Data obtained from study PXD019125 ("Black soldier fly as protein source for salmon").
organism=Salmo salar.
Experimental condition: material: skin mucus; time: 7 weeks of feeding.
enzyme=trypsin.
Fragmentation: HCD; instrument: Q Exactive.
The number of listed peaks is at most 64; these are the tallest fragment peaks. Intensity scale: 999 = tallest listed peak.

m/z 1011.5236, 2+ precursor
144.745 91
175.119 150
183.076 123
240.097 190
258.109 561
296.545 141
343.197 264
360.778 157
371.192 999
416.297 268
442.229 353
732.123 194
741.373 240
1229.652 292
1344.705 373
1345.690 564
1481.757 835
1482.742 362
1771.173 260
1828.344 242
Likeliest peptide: (+42.01)-ASGIAVHDDVVHTFDKIR 0.90
Formula: C89H140N26O28; Monoisotopic mass: 2021.0330 Da; Backbone bonds with an ion: 7 of 17; From protein: Cofilin-2 (COF2, B9ELX6); Residues: 2-19; Precursor neutral mass: 2021.033 Da; Order not fixed by the main ion series: A1-G3, H7-D8, D9-D15, K16-I17
Assigned peaks:
- 175.119: y1
- 183.076: b2-H2O
- 240.097: b3-H2O
- 258.109: b3
- 343.197: a4
- 371.192: b4
- 416.297: y3
- 442.229: b5
- 741.373: y12^2
- 1229.652: y10
- 1481.757: y12